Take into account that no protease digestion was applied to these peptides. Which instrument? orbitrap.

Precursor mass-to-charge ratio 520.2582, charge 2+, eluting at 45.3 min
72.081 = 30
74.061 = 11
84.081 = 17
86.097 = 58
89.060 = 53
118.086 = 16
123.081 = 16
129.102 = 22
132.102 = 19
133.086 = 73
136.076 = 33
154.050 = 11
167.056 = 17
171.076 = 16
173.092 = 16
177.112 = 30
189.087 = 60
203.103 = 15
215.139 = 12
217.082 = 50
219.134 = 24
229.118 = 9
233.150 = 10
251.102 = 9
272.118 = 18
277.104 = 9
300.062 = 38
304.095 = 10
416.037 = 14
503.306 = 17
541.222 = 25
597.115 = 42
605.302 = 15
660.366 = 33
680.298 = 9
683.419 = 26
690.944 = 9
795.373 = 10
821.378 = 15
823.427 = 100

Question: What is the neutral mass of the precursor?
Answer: 1038.502 Da, which is the difference m/z − 1.00728 multiplied by 2.

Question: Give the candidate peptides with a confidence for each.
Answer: SEYGRLDTV (secure)

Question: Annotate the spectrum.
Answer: 72.081 Imm-V | 74.061 Imm-T | 86.097 Imm-L/I | 118.086 y1 | 136.076 Imm-Y | 189.087 a2 | 217.082 b2 | 219.134 y2 | 229.118 LD internal | 660.366 y6 | 821.378 b7 | 823.427 y7

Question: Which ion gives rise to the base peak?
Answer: It is y7 at m/z 823.427: the last 7 residues (YGRLDTV), charge 1+.

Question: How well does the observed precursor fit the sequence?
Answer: Compared with the calculated m/z (520.2564), the error amounts to +3.5 ppm.